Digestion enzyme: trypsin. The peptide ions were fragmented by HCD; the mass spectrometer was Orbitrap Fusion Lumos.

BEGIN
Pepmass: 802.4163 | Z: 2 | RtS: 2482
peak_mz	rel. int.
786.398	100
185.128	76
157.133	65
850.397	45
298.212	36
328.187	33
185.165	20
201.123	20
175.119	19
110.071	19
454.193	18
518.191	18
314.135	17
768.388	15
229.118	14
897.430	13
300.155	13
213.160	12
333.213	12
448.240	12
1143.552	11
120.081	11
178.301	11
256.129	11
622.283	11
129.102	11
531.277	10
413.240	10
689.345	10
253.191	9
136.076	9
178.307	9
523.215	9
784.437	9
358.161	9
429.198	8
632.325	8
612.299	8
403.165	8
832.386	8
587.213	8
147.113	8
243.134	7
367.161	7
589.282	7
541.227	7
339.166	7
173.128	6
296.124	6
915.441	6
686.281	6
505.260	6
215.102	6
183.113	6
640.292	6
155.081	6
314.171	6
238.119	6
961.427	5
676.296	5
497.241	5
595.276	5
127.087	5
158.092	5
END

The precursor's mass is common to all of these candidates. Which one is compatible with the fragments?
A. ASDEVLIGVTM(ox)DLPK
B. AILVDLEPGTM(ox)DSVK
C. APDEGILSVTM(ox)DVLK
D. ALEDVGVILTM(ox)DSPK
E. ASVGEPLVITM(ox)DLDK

B - AILVDLEPGTM(ox)DSVK.

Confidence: high
Annotated peaks: y1-H2O at 129.102, y1 at 147.113, a2 at 157.133, b2 at 185.128, PGT-H2O internal at 238.119, PGT internal at 256.129, b3 at 298.212, LVD internal at 328.187, y3 at 333.213, DLE internal at 358.161, PGTM(ox) internal at 403.165, y4 at 448.240, PGTM(ox)D internal at 518.191, y5-CH4SO at 531.277, y5 at 595.276, y6-CH4SO at 632.325, y7-CH4SO at 689.345, y8-CH4SO at 786.398, y8-H2O at 832.386, y8 at 850.397, y9-CH4SO at 915.441, y9-H2O at 961.427, y11-CH4SO at 1143.552